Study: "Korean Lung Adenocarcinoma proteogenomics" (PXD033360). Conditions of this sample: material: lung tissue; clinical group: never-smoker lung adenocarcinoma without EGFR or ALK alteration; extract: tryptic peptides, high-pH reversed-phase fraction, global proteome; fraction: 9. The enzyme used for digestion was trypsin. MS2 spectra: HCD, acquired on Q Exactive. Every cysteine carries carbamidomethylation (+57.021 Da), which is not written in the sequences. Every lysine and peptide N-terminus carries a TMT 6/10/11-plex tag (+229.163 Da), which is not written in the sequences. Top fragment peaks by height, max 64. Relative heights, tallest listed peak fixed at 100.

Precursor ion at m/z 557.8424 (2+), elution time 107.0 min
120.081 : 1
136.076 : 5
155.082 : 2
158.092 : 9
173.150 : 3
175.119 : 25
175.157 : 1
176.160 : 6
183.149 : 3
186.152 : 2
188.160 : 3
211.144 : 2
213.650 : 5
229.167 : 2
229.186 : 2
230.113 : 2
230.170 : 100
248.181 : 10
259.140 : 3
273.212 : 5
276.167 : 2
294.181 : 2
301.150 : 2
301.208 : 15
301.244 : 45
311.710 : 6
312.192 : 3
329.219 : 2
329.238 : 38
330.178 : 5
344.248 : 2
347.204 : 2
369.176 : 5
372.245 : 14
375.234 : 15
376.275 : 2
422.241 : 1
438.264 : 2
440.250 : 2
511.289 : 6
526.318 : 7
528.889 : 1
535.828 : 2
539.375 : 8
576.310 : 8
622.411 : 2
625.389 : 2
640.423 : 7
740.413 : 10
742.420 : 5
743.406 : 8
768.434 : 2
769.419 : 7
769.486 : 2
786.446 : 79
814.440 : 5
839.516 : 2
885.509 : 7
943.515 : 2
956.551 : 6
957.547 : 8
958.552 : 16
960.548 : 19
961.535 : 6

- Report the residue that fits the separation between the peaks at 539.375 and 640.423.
  Gap of 101.048 observed, consistent with residue mass 101.048 for threonine (T).

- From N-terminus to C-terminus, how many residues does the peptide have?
  8 amino acid residues.

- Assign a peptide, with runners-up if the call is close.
  * VPLTQATR	99%

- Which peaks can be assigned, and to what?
  158.092 → y1-NH3
175.119 → y1
183.149 → int(PL-CO)
211.144 → int(PL)
230.113 → int(TQ)
230.170 → cleaved tag
259.140 → y2-NH3
276.167 → y2
294.181 → int(PLT-H2O)
301.150 → int(TQA)
301.244 → a1
312.192 → int(PLT)
329.238 → b1
330.178 → y3-NH3
347.204 → y3
440.250 → int(PLTQ)
511.289 → int(PLTQA)
539.375 → b3
576.310 → y5
622.411 → b4-H2O
640.423 → b4
768.434 → y7-H2O
769.419 → y7-NH3
786.446 → y7
839.516 → b6